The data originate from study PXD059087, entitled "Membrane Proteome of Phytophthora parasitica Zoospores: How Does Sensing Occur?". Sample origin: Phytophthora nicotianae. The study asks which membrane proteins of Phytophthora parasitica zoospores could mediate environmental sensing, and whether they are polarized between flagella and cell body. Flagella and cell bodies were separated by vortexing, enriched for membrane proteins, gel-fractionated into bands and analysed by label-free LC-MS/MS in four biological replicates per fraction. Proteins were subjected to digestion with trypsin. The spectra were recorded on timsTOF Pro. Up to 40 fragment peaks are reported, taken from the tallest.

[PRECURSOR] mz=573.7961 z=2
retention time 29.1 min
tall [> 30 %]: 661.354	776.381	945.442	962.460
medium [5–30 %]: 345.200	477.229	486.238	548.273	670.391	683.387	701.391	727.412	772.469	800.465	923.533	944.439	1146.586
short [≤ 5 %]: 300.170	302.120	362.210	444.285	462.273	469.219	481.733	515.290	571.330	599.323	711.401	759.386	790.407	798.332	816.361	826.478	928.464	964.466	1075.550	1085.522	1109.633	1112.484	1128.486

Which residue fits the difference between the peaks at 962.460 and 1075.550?
Observed 113.090, residue mass 113.084, matched to leucine or isoleucine (L/I).

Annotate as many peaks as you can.
362.210 [y_3], 477.229 [y_4], 548.273 [y_5], 661.354 [y_6], 776.381 [y_7], 962.460 [y_8], 481.733 [y_8++], 1075.550 [y_9], 486.238 [b_4], 599.323 [b_5], 944.439 [y_8-H2O], 945.442 [y_8-NH3], 571.330 [a_5], 1146.586 [prec], 300.170 [IW internal]

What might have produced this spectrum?
* AIWDLADQSK (0.99)

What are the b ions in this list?
b4 and b5.